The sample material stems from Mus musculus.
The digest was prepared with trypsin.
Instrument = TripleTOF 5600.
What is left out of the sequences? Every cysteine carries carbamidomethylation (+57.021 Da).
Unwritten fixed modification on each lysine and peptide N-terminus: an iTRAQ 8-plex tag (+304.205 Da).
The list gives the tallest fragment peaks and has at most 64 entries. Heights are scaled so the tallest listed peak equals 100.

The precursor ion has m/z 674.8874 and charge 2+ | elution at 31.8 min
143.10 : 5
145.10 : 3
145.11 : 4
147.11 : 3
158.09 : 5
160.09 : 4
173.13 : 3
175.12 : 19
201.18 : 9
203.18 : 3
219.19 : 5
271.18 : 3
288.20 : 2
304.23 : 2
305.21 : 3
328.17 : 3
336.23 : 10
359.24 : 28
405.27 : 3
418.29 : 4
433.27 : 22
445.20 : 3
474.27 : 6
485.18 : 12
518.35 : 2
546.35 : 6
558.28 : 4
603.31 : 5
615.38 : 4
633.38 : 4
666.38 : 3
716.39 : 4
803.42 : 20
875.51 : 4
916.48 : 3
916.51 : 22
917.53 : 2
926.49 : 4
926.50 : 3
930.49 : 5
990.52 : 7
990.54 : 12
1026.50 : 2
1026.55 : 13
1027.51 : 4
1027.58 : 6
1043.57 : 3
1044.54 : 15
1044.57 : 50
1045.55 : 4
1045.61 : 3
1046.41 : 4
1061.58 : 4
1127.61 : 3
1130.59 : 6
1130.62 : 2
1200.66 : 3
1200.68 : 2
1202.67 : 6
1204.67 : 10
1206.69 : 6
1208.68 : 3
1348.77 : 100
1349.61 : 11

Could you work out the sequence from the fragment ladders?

From precursor m/z 674.8874 and charge 2+, the neutral mass comes to 1347.760 Da.

The y series is read from the C-terminus and starts from water plus a proton (19.018):
y1 175.12: +156.10 = R
y2 288.20: +113.08 = L/I
y3 359.24: +71.04 = A
y4 474.27: +115.03 = D
y5 603.31: +129.04 = E
y6 716.39: +113.08 = L/I
y7 803.42: +87.03 = S
y8 916.51: +113.09 = L/I
Remainder from the last y ion to MH+: 432.26 = Q with the terminal +304.21

b ladder, read from the N-terminal end, beginning with a proton (1.007):
b1 433.27: +432.26 = Q with the terminal +304.21
b2 546.35: +113.08 = L/I
b3 633.38: +87.03 = S
b5 875.51: +242.13 = a gap that may be E + L/I (this step gives no order)
b6 990.54: +115.03 = D
b7 1061.58: +71.04 = A
From the last b ion to the whole peptide (MH+ - H2O): 269.18 = a gap that may be L/I + R (this step gives no order)

Peptide match QISLEDALR; calc. mass 1347.766 Da. Telling L from I takes more than these masses.

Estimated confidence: near certain
Ions assigned:
1348.77  prec
359.24  y3
916.51  y8
433.27  b1
803.42  y7
175.12  y1
1044.54  b7-NH3
990.54  b6
474.27  y4
546.35  b2
603.31  y5
158.09  y1-NH3
633.38  b3
875.51  b5
1061.58  b7
615.38  b3-H2O
716.39  y6
666.38  prec-NH3²⁺
1043.57  b7-H2O
271.18  y2-NH3
445.20  internal SLED
405.27  a1
288.20  y2
518.35  a2